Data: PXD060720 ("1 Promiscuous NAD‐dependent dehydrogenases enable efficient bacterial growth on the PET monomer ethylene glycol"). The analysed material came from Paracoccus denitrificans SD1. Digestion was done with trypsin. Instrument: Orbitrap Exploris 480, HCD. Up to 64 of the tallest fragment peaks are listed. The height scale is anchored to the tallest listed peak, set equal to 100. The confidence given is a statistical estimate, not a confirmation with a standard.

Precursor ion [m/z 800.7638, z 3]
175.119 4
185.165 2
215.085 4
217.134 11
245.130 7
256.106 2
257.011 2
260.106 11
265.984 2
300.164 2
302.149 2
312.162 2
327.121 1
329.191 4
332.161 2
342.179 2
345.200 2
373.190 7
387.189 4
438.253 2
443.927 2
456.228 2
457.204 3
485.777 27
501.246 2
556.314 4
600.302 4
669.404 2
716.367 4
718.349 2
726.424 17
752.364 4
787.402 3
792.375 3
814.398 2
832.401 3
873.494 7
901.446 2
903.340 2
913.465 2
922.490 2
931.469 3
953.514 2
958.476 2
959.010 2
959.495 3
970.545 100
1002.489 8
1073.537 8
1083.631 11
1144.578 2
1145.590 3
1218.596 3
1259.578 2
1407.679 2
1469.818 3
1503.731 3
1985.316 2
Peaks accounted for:
970.545	y9+
485.777	y9++
726.424	y7+
1083.631	y10+
260.106	b3+
873.494	y8+
245.130	internal MI
373.190	b4+
387.189	internal VTAD
556.314	y5+
329.191	y3+
175.119	y1+
1218.596	b13+
832.401	b9+
1469.818	y14+
931.469	b10+
814.398	b9-H2O+
669.404	y6+
913.465	b10-H2O+
953.514	y9-NH3+
312.162	y3-NH3+
332.161	internal VTM
501.246	b6+
302.149	internal PFG
Interpretation: GAMIGAVTMVTADVIPFGLVQGPR
Match confidence: 99%
Other candidates: nothing close
Modified residues: none
Elemental formula: C107H178N28O30S2
Monoisotopic mass: 2399.2705 Da
Mass error: -0.4 ppm
Matched intensity: 69%
Backbone bonds with an ion: 14 of 23
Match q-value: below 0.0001
Source protein: Acyl-[acyl-carrier-protein]--UDP-N-acetylglucosamine O-acyltransferase (lpxA, A1B8X9)
Location: 166-189
Neutral mass: 2399.270 Da